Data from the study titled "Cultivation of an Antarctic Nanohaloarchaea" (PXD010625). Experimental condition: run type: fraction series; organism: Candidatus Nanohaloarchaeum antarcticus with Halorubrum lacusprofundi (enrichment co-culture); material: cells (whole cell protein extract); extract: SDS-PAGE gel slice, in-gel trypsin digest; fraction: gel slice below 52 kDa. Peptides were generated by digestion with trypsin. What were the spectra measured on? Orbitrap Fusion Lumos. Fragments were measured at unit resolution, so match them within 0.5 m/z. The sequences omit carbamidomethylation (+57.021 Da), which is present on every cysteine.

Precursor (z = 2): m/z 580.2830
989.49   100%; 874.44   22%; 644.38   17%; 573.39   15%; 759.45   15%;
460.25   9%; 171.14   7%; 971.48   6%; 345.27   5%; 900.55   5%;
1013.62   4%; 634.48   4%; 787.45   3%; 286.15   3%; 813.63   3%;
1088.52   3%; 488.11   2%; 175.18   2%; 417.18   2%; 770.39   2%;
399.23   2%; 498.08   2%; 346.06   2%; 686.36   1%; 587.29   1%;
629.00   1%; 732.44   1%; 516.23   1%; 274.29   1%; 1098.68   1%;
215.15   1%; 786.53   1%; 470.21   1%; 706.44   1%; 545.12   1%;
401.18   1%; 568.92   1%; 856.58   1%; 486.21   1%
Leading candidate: AVDDDALDAVR - very strong, 99%
Modified residues: none | Chemical formula: C47H78N14O20 | Matched intensity: 83% | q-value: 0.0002 | Precursor neutral mass: 1158.551 Da
Explained peaks: 171.14 = b2; 175.18 = y1; 286.15 = b3; 345.27 = y3; 460.25 = y4; 516.23 = b5; 573.39 = y5; 587.29 = b6; 644.38 = y6; 759.45 = y7; 787.45 = a8; 874.44 = y8; 971.48 = y9-H2O; 989.49 = y9; 1088.52 = y10